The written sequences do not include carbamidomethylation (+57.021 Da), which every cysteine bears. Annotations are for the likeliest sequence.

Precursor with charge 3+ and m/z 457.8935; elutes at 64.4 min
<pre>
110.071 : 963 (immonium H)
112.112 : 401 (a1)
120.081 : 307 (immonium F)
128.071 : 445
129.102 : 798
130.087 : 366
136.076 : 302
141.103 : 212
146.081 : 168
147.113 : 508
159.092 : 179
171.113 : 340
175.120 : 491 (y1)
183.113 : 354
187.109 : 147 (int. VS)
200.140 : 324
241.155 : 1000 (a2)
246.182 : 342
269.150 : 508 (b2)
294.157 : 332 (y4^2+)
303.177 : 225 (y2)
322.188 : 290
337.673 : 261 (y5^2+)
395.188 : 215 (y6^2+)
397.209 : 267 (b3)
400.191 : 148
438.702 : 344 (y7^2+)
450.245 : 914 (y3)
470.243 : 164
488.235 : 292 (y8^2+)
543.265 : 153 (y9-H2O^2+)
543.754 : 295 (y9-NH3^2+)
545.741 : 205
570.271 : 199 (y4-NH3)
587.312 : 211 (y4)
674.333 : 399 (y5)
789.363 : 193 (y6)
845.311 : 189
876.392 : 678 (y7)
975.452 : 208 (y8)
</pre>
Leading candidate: [+26.0157]-LEQVSDSHFQR
Estimated probability: 0.85
Lower-ranked matches: something else (prob. 0.15)
Mass error: +0.6 ppm
Bonds covered: 9 of 10
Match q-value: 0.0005
Protein's organism: Mus musculus
Order not shown by the fragments: L1-E2

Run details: The sample is from Mus musculus. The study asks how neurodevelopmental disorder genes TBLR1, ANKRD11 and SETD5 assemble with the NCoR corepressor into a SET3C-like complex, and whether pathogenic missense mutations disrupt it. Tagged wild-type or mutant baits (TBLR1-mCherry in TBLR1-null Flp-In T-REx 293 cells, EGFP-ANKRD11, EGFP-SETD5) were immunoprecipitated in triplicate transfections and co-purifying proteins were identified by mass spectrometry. Recorded for this sample: strain: Flp-In T-REx 293; material: cells; genotype: TBLR1 knockout; treatment: bait: wild-type TBLR1-mCherry. The sample was digested using trypsin. Frag. method: HCD.